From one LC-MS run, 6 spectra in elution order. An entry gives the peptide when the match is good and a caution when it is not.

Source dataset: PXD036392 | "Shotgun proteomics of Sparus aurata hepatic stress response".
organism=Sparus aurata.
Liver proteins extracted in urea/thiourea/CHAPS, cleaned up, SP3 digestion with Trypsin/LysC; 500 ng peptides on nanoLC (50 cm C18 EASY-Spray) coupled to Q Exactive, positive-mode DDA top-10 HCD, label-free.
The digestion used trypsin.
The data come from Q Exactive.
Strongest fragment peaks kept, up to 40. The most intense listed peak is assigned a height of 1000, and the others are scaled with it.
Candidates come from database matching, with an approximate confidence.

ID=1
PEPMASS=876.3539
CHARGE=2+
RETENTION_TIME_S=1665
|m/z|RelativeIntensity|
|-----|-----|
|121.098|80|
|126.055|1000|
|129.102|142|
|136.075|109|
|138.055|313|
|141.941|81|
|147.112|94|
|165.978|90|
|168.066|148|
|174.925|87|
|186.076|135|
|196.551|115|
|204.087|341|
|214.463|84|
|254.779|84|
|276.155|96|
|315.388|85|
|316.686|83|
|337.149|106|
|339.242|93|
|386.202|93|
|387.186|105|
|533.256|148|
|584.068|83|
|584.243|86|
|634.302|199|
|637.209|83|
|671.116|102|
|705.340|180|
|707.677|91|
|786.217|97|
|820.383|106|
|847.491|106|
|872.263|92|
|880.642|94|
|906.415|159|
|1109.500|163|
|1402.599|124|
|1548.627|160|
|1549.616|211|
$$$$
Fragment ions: -
Possible sequences: unassigned

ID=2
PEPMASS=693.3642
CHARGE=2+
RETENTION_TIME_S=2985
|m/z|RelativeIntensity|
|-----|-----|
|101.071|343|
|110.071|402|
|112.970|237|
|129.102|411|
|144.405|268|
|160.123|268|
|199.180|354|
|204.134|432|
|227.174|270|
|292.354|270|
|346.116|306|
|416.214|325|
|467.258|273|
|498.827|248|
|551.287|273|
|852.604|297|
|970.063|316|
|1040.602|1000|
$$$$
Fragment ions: 110.071 = imm H | 129.102 = y1-H2O | 204.134 = y2
Possible sequences:
- KTWGKEHTVDGK	60%

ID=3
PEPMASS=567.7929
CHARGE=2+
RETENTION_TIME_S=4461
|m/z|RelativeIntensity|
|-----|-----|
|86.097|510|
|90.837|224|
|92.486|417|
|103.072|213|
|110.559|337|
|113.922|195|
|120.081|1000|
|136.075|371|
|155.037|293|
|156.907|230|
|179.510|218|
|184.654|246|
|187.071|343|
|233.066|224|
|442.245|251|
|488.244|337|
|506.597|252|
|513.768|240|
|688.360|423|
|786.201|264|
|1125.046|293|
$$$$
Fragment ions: 86.097 = imm L/I | 120.081 = imm F | 187.071 = b2 | 488.244 = y4 | 688.360 = y6
Possible sequences:
- GEFLSISPER	70%

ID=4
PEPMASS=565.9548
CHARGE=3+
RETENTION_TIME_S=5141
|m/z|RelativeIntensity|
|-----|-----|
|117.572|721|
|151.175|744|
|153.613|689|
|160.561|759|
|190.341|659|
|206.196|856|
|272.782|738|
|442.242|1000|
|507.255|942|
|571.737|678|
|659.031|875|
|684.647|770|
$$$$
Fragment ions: -
Possible sequences: not identified

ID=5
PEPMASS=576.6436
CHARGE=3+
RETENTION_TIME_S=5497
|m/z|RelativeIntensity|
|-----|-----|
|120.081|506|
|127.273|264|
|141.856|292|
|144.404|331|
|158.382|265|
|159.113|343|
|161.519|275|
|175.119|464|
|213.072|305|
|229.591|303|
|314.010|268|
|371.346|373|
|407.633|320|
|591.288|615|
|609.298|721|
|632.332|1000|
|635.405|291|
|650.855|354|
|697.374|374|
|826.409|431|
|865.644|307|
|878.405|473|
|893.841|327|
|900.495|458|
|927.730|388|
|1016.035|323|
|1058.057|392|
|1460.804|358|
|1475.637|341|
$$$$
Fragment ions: -
Possible sequences: unknown

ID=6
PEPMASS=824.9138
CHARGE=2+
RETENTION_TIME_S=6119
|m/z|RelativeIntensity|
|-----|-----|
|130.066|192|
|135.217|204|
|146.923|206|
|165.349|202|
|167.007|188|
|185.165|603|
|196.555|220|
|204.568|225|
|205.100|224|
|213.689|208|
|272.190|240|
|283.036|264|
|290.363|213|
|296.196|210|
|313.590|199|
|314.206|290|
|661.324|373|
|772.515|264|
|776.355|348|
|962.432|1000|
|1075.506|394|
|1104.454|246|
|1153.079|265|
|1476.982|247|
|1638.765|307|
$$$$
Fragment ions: 185.165 = a2 | 296.196 = b3-H2O | 314.206 = b3 | 661.324 = y6 | 776.355 = y7 | 962.432 = y8 | 1075.506 = y9
Possible sequences:
- LVTMQIWDTAGQER at M+1	90%
Intensity explained: 44%
Backbone bonds with an ion: 5 of 13
Residues the ladder does not order: L1-T3, M4-Q5, T9-R14